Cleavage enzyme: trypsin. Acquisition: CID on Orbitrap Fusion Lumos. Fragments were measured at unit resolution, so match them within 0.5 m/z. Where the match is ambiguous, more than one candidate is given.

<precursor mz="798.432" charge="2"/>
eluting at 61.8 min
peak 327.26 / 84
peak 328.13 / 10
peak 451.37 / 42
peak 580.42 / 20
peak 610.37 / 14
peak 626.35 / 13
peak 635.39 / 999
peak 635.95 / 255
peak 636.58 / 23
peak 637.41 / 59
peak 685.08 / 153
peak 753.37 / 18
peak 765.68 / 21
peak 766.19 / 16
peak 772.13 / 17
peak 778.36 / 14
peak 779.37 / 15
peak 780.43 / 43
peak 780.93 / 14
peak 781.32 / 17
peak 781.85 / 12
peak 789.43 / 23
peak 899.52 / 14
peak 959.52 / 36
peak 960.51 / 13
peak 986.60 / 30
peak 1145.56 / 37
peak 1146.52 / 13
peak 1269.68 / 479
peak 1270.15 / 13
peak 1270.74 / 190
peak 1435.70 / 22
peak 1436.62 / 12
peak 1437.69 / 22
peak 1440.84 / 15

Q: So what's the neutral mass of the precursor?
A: 1594.849 Da = 2 × (m/z − 1.00728).

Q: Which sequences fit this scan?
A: NLVPGESVYGEK[+304.2071] (prob. 0.99)

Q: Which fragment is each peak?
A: 635.39 is y9^2+; 1269.68 is y9; 685.08 is y10^2+; 327.26 is b3; 637.41 is y3; 451.37 is y1; 1145.56 is b11; 959.52 is b9; 986.60 is y6; 789.43 is p-H2O^2+; 580.42 is y2; 610.37 is b6; 899.52 is y5; 960.51 is b9 iso1; 1146.52 is b11 iso1

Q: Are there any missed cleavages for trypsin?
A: Zero.

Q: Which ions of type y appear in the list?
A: y1, y2, y3, y5, y6, y9 and y10.

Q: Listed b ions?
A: b3, b6, b9 and b11.

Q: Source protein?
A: rRNA 2'-O-methyltransferase fibrillarin (FBL, P22087), residues 110 to 121.